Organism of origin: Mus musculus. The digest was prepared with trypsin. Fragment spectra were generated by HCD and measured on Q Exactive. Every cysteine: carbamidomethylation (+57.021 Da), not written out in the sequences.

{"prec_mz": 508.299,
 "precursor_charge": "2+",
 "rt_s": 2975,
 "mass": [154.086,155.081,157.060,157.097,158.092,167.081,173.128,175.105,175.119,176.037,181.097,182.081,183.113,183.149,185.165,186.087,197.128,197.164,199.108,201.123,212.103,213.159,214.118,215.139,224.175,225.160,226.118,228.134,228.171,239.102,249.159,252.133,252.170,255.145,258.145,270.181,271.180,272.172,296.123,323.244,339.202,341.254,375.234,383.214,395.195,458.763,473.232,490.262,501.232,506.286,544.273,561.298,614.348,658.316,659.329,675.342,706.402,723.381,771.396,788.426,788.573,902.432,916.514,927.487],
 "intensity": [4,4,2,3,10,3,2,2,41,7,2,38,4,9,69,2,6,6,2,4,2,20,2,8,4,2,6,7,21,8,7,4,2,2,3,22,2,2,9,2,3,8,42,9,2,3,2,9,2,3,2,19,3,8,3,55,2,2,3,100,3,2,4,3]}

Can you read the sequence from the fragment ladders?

The precursor's neutral mass is 1014.583 Da, given m/z 508.299 and charge 2+.

y fragments, read from the C-terminus, starting with one water and one proton (19.018):
y1 175.119: +156.101 = R
y3 375.234: +200.115 = a gap (could be L/I + S, or T + V, in either order)
y4 490.262: +115.028 = D
y5 561.298: +71.036 = A
y6 675.342: +114.044 = N
y7 788.426: +113.084 = L/I
y8 916.514: +128.088 = K
Spacing between the final y ion and MH+: 99.08 = V

The b ladder begins at 1.007 (a proton) and is read from the N-terminus:
b2 228.171: +227.164 = a gap (could be K + V, in either order)
b3 341.254: +113.083 = L/I

The steps fix VKLNAD[200.115]R, where a mass stands for residues that they leave open. L stands for leucine or isoleucine, which have the same mass.

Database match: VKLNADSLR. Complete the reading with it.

200.115 Da is SL, whose residues add up to 200.116.
Total: 1014.582 Da calculated, 1014.583 Da from the precursor.

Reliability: very high, 99%
Matched peaks: {"175.119": "y(1)", "375.234": "y(3)", "490.262": "y(4)", "561.298": "y(5)", "675.342": "y(6)", "788.426": "y(7)", "916.514": "y(8)", "458.763": "y(8)++", "228.171": "b(2)", "341.254": "b(3)", "158.092": "y(1)-NH3", "473.232": "y(4)-NH3", "544.273": "y(5)-NH3", "658.316": "y(6)-NH3", "771.396": "y(7)-NH3", "323.244": "b(3)-H2O", "173.128": "int. SL-CO", "183.113": "int. SL-H2O", "186.087": "int. NA", "201.123": "int. SL", "228.134": "int. LN"}